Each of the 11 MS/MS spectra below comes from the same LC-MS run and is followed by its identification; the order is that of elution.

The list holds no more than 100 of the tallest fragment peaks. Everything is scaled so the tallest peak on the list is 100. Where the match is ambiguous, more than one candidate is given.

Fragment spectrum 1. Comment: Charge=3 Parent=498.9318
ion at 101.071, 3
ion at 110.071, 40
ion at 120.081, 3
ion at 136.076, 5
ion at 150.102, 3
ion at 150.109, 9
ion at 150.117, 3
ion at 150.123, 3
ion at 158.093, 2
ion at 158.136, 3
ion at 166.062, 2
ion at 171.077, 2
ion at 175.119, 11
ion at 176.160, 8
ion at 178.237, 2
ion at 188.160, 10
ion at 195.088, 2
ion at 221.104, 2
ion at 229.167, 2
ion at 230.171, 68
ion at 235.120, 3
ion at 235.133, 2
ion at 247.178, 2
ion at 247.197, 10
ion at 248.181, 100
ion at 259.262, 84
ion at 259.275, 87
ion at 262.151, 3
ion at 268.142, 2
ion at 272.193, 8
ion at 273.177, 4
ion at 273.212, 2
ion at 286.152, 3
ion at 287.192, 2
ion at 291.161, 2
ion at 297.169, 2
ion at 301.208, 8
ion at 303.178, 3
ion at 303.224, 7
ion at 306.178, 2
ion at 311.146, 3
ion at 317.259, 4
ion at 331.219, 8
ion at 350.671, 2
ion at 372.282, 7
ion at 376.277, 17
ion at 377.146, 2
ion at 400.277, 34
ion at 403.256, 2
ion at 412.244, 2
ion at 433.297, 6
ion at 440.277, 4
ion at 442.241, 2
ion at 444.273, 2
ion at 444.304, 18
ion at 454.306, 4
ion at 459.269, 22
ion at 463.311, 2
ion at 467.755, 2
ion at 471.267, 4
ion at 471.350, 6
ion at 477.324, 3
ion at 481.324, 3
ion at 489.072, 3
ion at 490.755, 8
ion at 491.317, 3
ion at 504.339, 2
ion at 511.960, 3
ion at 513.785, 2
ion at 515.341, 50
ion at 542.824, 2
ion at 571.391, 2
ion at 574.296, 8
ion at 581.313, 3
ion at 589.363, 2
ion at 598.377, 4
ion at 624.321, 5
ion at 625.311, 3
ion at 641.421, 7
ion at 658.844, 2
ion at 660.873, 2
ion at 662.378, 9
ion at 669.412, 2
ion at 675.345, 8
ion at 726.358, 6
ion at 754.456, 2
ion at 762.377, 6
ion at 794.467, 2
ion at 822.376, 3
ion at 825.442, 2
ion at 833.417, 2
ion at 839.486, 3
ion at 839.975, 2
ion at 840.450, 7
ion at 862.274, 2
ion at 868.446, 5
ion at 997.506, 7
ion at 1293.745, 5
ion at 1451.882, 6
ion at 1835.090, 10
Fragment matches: 230.171 (cleaved tag); 515.341 (b3+); 459.269 (y4+); 444.304 (b2+); 175.119 (y1+); 662.378 (b4+); 675.345 (y6+); 331.219 (b1+); 574.296 (y5+); 303.224 (a1+); 762.377 (y7+); 598.377 (b4-CH4SO+); 303.178 (y2+); 286.152 (y2-NH3+); 101.071 (Q immonium); 669.412 (b5-CH4SO+); 833.417 (y8+); 158.093 (y1-NH3+); 442.241 (y4-NH3+)
Best candidate: (tmt)-TIAM(ox)ASTDGVQR
Conf.: near certain, 99%
Source protein: ATP synthase subunit beta (atpD, P37809)
Stretches of unproven order: G9-V10

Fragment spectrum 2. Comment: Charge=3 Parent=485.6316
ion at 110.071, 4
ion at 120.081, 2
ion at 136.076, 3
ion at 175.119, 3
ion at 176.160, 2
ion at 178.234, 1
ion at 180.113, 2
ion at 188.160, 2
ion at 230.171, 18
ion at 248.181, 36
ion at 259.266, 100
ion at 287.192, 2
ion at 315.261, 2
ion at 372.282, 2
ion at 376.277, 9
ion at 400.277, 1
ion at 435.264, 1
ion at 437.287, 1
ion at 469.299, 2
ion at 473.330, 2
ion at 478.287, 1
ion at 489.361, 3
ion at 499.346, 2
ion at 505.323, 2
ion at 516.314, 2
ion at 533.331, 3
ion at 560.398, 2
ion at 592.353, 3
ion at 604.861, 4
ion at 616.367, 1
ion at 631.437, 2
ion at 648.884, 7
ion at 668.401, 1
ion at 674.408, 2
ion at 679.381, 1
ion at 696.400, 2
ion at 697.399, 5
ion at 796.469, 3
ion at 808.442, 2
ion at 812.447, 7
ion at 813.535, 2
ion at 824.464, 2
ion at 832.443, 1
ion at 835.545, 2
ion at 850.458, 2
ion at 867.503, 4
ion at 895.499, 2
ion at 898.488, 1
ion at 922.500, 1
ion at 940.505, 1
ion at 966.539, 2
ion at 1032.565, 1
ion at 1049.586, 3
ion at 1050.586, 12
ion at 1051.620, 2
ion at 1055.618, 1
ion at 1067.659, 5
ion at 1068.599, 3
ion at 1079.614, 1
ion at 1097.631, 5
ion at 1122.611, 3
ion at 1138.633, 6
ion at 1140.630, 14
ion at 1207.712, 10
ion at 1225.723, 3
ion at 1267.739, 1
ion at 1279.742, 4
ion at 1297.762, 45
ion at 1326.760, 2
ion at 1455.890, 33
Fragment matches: 230.171 (cleaved tag); 376.277 (y1+); 867.503 (a5+); 136.076 (Y immonium); 796.469 (a4+); 489.361 (y2+); 560.398 (y3+); 895.499 (b5+); 516.314 (b2-NH3+); 966.539 (b6+); 696.400 (b3+); 824.464 (b4+); 120.081 (F immonium); 631.437 (y4+); 1079.614 (b7+); 679.381 (b3-NH3+)
Best candidate: (tmt)-RFYQAALK(tmt)
Conf.: very likely, 90%
Source protein: Octanoyl-[GcvH]:protein N-octanoyltransferase (lipL, P39648)
Stretches of unproven order: R1-Y3

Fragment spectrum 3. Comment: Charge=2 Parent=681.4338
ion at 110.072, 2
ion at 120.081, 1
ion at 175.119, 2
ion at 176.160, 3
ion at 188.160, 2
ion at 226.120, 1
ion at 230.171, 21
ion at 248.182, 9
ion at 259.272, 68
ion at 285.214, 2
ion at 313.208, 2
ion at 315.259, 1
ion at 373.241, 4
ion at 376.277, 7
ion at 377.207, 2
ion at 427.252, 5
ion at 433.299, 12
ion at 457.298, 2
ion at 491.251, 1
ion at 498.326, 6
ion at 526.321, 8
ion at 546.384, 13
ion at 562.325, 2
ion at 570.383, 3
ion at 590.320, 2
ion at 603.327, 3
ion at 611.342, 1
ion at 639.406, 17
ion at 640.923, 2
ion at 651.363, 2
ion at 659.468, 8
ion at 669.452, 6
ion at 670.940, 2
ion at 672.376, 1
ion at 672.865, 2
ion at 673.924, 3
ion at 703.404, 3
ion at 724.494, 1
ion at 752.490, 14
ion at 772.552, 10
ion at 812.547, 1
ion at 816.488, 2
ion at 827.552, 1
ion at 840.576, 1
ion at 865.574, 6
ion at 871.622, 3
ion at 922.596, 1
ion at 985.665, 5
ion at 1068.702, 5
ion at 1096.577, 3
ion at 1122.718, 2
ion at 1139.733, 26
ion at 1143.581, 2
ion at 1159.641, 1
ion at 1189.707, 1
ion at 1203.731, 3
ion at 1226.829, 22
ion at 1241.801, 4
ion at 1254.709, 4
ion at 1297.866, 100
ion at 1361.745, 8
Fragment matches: 230.171 (cleaved tag); 639.406 (b4-CH4SO+); 752.490 (b5-CH4SO+); 546.384 (y3+); 433.299 (y2+); 772.552 (y5+); 526.321 (b3-CH4SO+); 659.468 (y4+); 376.277 (y1+); 865.574 (b6-CH4SO+); 427.252 (b2-CH4SO+); 985.665 (y7+); 703.404 (b4+); 871.622 (y6+); 816.488 (b5+); 590.320 (b3+); 377.207 (b1+); 562.325 (a3+); 491.251 (b2+); 922.596 (b7-CH4SO+)
Best candidate: (tmt)-M(ox)NVLIIGK(tmt)
Conf.: very likely, 90%
Source protein: Phosphoribosylamine--glycine ligase (purD, P12039)
Stretches of unproven order: none

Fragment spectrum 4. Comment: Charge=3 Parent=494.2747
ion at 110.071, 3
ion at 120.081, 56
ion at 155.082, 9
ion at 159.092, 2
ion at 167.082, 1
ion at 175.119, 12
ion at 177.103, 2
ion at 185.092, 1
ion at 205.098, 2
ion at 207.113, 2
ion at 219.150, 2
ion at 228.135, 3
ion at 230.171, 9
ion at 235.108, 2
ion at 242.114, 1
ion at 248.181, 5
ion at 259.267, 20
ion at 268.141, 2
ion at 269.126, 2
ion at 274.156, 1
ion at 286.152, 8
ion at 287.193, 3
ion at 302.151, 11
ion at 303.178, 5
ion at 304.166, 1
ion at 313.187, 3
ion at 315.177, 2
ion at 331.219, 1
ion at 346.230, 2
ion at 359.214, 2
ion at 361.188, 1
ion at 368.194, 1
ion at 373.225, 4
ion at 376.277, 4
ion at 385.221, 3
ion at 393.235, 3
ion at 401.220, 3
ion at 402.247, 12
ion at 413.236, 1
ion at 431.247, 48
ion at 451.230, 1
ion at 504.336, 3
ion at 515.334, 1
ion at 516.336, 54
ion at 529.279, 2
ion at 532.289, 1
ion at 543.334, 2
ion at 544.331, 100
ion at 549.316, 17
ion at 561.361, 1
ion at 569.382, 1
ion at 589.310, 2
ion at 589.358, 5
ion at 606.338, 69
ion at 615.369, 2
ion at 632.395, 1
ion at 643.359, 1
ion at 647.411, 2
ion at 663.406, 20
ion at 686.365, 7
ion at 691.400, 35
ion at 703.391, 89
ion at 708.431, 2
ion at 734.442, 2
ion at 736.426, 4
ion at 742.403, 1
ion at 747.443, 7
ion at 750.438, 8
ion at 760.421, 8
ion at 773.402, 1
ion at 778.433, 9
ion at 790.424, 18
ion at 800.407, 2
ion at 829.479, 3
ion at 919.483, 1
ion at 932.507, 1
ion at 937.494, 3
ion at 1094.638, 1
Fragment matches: 544.331 (b4+); 703.391 (y6+); 606.338 (y5+); 120.081 (F immonium); 516.336 (a4+); 431.247 (b3+); 691.400 (b5+); 663.406 (a5+); 790.424 (y7+); 549.316 (y4+); 175.119 (y1+); 402.247 (y3+); 302.151 (internal PGF); 778.433 (b6+); 155.082 (internal PG); 230.171 (cleaved tag); 286.152 (y2-NH3+); 750.438 (a6+); 760.421 (b6-H2O+); 686.365 (y6-NH3+); 303.178 (y2+); 385.221 (y3-NH3+); 228.135 (internal VQ); 401.220 (internal PGFV); 287.193 (b1+); 937.494 (y8+); 589.310 (y5-NH3+); 235.108 (internal FS); 205.098 (internal GF); 346.230 (a2+); 207.113 (internal FS-CO); 177.103 (internal GF-CO); 529.279 (internal PGFVQ); 167.082 (internal SP-H2O); 242.114 (internal SPG); 532.289 (y4-NH3+); 185.092 (internal SP); 304.166 (internal GFV); 919.483 (y8-H2O+); 413.236 (b3-H2O+); 773.402 (y7-NH3+); 932.507 (b8+)
Best candidate: (tmt)-GSGLFSPGFVQR
Conf.: near certain, 99%
Source protein: Spore germination lipase LipC (lipC, P42969)
Stretches of unproven order: S2-G3

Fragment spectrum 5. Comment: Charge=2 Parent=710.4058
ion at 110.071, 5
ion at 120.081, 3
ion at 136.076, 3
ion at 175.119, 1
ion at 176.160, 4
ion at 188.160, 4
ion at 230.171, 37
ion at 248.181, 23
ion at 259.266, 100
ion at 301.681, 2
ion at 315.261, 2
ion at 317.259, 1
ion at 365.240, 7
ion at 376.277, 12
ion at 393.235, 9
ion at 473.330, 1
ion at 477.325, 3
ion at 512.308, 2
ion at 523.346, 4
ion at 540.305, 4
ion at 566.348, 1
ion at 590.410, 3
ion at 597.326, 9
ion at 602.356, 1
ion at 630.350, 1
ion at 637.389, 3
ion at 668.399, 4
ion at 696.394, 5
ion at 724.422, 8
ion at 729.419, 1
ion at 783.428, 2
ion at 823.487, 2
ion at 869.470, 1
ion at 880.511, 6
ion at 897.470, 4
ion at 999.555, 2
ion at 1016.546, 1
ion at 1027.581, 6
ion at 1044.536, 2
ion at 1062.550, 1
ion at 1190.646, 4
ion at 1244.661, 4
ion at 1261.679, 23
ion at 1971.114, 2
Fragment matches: 230.171 (cleaved tag); 376.277 (y1+); 393.235 (b1+); 597.326 (b3+); 724.422 (y4+); 365.240 (a1+); 1027.581 (y7+); 880.511 (y6+); 696.394 (b4+); 897.470 (b6+); 523.346 (y2+); 540.305 (b2+); 668.399 (a4+); 136.076 (Y immonium); 120.081 (F immonium); 637.389 (y3+); 783.428 (b5+); 512.308 (a2+); 823.487 (y5+); 1044.536 (b7+); 869.470 (a6+); 1016.546 (a7+)
Best candidate: (tmt)-YFGVSNFK(tmt)
Conf.: near certain, 99%
Source protein: Uncharacterized oxidoreductase YcsN (ycsN, P42972)
Stretches of unproven order: none

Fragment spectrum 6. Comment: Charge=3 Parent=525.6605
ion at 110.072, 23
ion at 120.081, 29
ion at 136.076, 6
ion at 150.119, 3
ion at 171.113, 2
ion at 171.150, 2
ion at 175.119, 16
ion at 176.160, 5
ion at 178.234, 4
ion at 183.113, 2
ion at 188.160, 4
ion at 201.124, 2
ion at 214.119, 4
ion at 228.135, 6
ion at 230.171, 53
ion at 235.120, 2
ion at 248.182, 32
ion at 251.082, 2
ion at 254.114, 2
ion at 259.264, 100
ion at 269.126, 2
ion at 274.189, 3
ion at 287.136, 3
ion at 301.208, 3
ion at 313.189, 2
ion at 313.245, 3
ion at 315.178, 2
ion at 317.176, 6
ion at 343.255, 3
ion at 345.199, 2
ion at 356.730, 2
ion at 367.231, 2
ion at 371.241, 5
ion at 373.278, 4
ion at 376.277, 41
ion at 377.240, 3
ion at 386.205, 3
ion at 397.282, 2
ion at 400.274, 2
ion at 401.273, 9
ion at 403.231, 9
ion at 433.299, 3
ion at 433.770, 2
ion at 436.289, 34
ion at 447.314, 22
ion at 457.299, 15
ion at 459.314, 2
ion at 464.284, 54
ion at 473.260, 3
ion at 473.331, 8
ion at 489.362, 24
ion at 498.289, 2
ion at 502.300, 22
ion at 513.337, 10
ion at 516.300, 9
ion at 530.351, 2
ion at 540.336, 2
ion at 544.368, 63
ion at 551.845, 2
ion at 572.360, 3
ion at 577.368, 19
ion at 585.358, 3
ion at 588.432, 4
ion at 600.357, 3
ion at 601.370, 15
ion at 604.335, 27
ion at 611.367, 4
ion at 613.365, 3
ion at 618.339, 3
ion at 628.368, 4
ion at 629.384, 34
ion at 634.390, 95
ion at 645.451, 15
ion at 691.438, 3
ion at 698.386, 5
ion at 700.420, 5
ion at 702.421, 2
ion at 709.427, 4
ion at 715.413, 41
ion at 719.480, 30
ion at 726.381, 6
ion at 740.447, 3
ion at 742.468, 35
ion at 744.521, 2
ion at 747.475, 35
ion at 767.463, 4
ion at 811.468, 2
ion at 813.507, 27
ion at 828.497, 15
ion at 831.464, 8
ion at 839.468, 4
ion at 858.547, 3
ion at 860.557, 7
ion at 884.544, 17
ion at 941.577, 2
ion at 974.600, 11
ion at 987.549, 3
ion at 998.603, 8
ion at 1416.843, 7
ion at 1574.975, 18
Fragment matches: 230.171 (cleaved tag); 376.277 (y1+); 604.335 (b3+); 489.362 (y2+); 1574.975 (parent+); 645.451 (y4+); 457.299 (b2+); 831.464 (b5+); 767.463 (b5-CH4SO+); 588.432 (y3+); 343.255 (b1+); 987.549 (b7+); 744.521 (y5+); 540.336 (b3-CH4SO+)
Best candidate: (tmt)-LNM(ox)LNVGVIK(tmt)
Conf.: very likely, 90%
Source protein: UPF0435 protein YfkK (yfkK, O35019)
Stretches of unproven order: L4-N5

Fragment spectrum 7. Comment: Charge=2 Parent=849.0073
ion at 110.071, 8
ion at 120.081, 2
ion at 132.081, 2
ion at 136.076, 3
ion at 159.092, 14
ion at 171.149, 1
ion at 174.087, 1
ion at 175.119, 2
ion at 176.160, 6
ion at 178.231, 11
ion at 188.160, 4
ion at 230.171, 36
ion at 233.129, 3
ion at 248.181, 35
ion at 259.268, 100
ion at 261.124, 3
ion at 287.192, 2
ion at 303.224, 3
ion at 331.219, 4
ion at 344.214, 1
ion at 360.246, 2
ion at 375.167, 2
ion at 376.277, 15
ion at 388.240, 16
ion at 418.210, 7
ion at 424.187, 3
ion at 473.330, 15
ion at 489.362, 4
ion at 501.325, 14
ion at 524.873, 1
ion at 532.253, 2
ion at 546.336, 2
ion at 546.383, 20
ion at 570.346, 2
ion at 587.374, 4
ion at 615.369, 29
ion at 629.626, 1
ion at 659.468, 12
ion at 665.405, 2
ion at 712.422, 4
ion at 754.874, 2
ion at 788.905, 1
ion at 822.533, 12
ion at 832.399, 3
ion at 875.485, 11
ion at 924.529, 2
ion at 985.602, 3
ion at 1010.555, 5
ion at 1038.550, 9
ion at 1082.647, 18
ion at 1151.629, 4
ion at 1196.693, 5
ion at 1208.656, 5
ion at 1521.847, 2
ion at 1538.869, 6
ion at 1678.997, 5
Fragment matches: 230.171 (cleaved tag); 615.369 (b4+); 546.383 (y3+); 1082.647 (y7+); 388.240 (b2+); 376.277 (y1+); 473.330 (a3+); 501.325 (b3+); 659.468 (y4+); 822.533 (y5+); 875.485 (b6+); 1038.550 (b7+); 1196.693 (y8+); 1010.555 (a7+); 1208.656 (b9+); 331.219 (b1+); 587.374 (a4+); 1151.629 (b8+); 489.362 (y2+); 712.422 (b5+); 261.124 (internal PY); 303.224 (a1+); 985.602 (y6+); 233.129 (internal PY-CO); 136.076 (Y immonium); 424.187 (internal PYY); 375.167 (internal NPY); 360.246 (a2+)
Best candidate: (tmt)-TGINPYYLGLK(tmt)
Conf.: near certain, 99%
Source protein: Stage V sporulation protein R (spoVR, P37875)
Stretches of unproven order: none

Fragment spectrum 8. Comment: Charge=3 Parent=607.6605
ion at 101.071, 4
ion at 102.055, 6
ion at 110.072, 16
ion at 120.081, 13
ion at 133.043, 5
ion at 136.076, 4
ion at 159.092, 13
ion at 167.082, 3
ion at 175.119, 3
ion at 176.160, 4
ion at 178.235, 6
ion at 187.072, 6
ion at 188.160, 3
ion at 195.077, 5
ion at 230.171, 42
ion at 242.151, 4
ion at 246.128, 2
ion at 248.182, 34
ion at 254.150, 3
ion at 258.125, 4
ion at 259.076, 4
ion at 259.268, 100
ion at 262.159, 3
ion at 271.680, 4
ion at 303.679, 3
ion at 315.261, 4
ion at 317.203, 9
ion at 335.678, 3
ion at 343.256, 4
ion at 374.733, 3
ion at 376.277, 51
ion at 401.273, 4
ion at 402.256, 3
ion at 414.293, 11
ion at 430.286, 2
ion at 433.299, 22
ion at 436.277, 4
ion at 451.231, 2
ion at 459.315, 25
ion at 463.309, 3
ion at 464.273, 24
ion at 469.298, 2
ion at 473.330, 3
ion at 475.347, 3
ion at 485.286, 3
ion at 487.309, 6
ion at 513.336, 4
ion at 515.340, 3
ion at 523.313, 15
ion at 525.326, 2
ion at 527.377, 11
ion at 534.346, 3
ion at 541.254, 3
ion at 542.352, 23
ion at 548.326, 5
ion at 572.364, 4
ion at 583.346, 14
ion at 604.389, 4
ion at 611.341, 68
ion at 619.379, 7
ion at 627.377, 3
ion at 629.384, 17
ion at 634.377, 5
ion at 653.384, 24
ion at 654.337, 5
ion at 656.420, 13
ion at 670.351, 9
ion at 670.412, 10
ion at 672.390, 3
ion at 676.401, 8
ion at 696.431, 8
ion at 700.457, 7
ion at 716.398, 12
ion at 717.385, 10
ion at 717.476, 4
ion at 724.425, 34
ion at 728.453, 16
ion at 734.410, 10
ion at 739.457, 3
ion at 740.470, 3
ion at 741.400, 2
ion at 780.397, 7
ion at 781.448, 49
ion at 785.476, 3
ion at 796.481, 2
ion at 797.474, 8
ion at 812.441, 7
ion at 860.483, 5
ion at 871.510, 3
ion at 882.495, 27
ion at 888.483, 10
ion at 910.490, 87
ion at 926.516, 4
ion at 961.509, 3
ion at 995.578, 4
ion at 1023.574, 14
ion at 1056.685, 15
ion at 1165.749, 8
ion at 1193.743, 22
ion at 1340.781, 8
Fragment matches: 910.490 (b6+); 611.341 (b3+); 376.277 (y1+); 781.448 (b5+); 230.171 (cleaved tag); 724.425 (b4+); 882.495 (a6+); 459.315 (y2-CH4SO+); 464.273 (b2+); 523.313 (y2+); 583.346 (a3+); 1023.574 (b7+); 120.081 (F immonium); 734.410 (y4-CH4SO+); 670.351 (y3+); 317.203 (b1+); 696.431 (a4+); 780.397 (y4-H2O+); 102.055 (E immonium); 995.578 (a7+); 436.277 (a2+); 101.071 (Q immonium); 262.159 (y2++); 335.678 (y3++); 303.679 (y3-CH4SO++)
Best candidate: (tmt)-SFFIGELQM(ox)M(ox)K(tmt)
Conf.: near certain, 99%
Source protein: Protein LiaF (liaF, O32199)
Stretches of unproven order: none

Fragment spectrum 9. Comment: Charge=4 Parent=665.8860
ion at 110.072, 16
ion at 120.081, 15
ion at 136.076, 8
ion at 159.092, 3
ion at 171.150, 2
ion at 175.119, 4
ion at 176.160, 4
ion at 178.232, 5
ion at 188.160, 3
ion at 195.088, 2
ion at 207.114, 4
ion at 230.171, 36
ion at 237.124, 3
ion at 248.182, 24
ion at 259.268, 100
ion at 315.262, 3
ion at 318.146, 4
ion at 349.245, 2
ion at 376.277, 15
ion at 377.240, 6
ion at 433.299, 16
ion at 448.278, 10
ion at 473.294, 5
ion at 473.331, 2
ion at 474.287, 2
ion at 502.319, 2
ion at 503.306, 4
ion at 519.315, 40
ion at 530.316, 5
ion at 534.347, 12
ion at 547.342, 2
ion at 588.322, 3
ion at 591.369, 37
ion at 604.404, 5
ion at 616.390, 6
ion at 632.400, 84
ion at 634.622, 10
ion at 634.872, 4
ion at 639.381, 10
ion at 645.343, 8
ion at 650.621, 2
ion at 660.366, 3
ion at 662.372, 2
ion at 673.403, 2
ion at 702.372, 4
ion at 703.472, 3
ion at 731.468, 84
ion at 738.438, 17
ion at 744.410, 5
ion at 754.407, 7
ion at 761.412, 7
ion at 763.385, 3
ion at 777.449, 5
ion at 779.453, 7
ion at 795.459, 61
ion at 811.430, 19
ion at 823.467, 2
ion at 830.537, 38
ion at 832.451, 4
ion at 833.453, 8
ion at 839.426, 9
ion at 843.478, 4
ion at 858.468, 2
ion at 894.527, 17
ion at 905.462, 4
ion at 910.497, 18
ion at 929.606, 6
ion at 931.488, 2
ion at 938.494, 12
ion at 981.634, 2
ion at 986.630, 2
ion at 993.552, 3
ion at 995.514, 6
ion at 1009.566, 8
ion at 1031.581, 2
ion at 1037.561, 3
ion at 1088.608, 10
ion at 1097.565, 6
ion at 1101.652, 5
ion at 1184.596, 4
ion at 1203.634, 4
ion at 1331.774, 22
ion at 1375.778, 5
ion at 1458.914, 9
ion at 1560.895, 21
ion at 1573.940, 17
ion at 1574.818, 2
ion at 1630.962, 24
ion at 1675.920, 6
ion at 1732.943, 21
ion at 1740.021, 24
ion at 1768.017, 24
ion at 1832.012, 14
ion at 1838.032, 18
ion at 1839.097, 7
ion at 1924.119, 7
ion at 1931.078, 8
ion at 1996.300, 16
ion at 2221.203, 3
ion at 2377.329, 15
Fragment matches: 731.468 (b5+); 632.400 (b4+); 795.459 (y6+); 519.315 (b3+); 830.537 (b6+); 591.369 (y4+); 230.171 (cleaved tag); 738.438 (y5+); 894.527 (y7+); 433.299 (y2+); 110.072 (H immonium); 376.277 (y1+); 120.081 (F immonium); 534.347 (y3+); 1088.608 (y9+); 448.278 (b2+); 1458.914 (b10+); 929.606 (b7+); 377.240 (b1+); 530.316 (internal GDK(tmt)); 473.294 (internal DK(tmt)); 1101.652 (b9+); 777.449 (y6-H2O+); 604.404 (a4+); 703.472 (a5+); 195.088 (internal GH); 349.245 (a1+); 1031.581 (y8+); 986.630 (b8+)
Best candidate: (tmt)-FAALVVVGDK(tmt)NGHVGFGTGK(tmt)
Conf.: very likely, 90%
Source protein: Small ribosomal subunit protein uS5 (rpsE, P21467)
Stretches of unproven order: none

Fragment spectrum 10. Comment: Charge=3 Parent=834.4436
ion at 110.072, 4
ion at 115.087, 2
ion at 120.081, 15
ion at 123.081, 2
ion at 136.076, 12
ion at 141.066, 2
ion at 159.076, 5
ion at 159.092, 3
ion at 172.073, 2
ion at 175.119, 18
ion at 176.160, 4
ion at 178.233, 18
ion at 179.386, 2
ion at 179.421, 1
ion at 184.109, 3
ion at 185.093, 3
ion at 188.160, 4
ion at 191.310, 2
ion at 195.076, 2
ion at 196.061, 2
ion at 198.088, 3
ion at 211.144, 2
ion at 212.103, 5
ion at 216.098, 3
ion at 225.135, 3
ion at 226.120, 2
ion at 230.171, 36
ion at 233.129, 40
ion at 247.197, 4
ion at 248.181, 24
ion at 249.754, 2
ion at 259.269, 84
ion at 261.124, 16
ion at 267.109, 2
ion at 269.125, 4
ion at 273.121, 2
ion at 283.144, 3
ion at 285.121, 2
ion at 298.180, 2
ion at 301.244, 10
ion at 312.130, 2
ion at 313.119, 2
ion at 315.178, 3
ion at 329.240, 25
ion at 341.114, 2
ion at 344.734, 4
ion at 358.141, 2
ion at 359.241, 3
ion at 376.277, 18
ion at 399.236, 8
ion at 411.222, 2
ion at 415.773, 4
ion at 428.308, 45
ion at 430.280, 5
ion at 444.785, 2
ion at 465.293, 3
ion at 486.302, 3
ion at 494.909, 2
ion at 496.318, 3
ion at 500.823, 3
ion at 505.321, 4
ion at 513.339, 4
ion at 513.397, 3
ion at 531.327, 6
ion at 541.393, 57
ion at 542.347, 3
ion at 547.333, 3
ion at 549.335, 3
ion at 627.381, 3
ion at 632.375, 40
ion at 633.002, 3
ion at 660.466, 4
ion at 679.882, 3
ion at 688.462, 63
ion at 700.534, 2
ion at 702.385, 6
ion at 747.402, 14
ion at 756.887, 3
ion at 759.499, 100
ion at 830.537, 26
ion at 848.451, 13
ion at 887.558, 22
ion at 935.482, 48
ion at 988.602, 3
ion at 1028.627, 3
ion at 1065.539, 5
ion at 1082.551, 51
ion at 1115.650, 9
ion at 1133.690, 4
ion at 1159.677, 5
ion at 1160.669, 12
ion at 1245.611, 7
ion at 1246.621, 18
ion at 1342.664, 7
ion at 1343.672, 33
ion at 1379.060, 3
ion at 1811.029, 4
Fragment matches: 759.499 (b5+); 688.462 (b4+); 541.393 (b3+); 1082.551 (y10+); 935.482 (y9+); 428.308 (b2+); 233.129 (internal PY-CO); 632.375 (y6+); 230.171 (cleaved tag); 830.537 (b6+); 329.240 (b1+); 887.558 (b7+); 175.119 (y1+); 261.124 (internal PY); 120.081 (F immonium); 747.402 (y7+); 848.451 (y8+); 136.076 (Y immonium); 301.244 (a1+); 1342.664 (y12+); 1245.611 (y11+); 531.327 (y5+); 1159.677 (b10+); 430.280 (y4+); 212.103 (internal NP); 159.076 (internal GT); 660.466 (a4+); 269.125 (internal GNP); 513.397 (a3+); 988.602 (b8+); 359.241 (y3+); 216.098 (internal GTG); 184.109 (internal NP-CO); 198.088 (internal GTG-H2O); 141.066 (internal GT-H2O); 273.121 (internal TGN); 172.073 (internal GN)
Best candidate: (tmt)-VVIFAAGTGNPYFSTDTTAALR
Conf.: near certain, 99%
Source protein: Uridylate kinase (pyrH, O31749)
Stretches of unproven order: G9-N10, A20-L21

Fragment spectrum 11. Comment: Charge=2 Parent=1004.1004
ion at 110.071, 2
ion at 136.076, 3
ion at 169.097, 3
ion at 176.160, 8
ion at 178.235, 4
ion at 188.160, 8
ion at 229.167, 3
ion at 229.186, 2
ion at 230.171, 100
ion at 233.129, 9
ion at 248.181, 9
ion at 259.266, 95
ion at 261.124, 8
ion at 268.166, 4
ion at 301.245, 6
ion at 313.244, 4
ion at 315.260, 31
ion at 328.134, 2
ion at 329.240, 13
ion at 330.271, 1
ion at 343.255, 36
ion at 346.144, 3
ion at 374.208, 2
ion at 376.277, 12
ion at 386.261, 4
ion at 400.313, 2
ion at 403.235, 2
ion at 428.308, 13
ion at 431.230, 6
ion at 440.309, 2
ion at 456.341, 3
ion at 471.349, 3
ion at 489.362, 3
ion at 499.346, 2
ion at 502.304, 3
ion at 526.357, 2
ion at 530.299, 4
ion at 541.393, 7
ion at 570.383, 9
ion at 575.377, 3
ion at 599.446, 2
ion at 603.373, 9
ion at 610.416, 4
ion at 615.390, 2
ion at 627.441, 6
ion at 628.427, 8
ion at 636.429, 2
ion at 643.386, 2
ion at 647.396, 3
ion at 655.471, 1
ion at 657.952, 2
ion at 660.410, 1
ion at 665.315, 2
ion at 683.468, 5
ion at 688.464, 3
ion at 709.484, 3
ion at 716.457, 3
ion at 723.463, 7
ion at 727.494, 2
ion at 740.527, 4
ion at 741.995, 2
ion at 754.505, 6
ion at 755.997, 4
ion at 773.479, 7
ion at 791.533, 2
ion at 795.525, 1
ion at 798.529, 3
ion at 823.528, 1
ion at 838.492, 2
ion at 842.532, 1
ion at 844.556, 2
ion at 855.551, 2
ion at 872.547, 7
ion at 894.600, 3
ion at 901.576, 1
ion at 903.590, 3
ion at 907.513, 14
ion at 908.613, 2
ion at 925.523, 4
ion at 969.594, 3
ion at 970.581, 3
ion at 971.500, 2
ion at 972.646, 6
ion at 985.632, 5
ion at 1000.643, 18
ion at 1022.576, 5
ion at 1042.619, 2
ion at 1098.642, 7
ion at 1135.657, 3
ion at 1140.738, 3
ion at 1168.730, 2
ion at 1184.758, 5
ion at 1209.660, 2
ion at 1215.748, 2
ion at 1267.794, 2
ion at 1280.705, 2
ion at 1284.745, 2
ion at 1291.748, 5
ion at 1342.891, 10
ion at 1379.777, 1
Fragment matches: 230.171 (cleaved tag); 907.513 (y6-H2O+); 428.308 (b2+); 329.240 (b1+); 376.277 (y1+); 628.427 (b4+); 723.463 (y4+); 541.393 (b3+); 301.245 (a1+); 610.416 (b4-H2O+); 925.523 (y6+); 969.594 (b8+); 471.349 (y2-H2O+); 709.484 (b5-H2O+); 489.362 (y2+); 798.529 (b6+); 636.429 (y3+); 727.494 (b5+); 838.492 (y5+); 1280.705 (y10+); 1284.745 (b11+); 400.313 (a2+); 855.551 (b7+); 1209.660 (y9+); 1379.777 (y11+)
Best candidate: (tmt)-VVISVAGNISDSFIK(tmt)
Conf.: near certain, 99%
Source protein: Uncharacterized zinc protease YmxG (ymxG, Q04805)
Stretches of unproven order: none

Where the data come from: Sample: Bacillus subtilis PY79. Recorded for this sample: strain: PY79; material: mature spores; extract: high pH reversed-phase peptide fraction; fraction: 7. For digestion, trypsin was used. Spectra were acquired on Orbitrap Fusion.